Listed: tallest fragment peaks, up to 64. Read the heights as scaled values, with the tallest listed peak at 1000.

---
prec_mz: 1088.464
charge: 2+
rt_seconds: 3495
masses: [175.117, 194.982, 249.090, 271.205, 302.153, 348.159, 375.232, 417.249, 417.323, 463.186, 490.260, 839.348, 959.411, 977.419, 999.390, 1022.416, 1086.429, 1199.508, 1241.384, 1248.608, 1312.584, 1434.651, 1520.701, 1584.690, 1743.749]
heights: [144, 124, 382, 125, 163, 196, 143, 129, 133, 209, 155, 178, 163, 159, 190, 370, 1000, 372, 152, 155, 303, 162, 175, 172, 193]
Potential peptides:
1. M[Oxidation]TVDESGQLISC[Carbamidomethyl]SM[Oxidation]DDTVR, probability 99%
Modifications: oxidation on M1, carbamidomethylation on C12 and oxidation on M14
Elemental formula: C84H142N24O37S3
Calculated mass: 2174.9130 Da
Intensity explained: 76%
Source protein: WD repeat-containing protein 1 (WDR1, O75083)
Residues the ladder does not order: M1-T2, S6-Q8, S13-D15, T17-V18
Fragment matches: y1 175.117 | y3 375.232 | y4 490.260 | y7 839.348 | y8 999.390 | y9 1086.429 | y10 1199.508 | y11 1312.584 | y14 1584.690 | b2 249.090 | b3 348.159 | b4 463.186 | b9 977.419 | y9-CH4SO 1022.416 | y14-CH4SO 1520.701 | b9-H2O 959.411

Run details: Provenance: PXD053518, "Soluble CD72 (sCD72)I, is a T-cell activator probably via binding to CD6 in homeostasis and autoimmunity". The sample material stems from Homo sapiens. Conditions of this sample: material: activated CD4+ T cells; clinical group: healthy; extract: anti-V5 immunoprecipitation, in-gel tryptic digest. Proteolysis was carried out with trypsin. Measured on Q Exactive HF (HCD).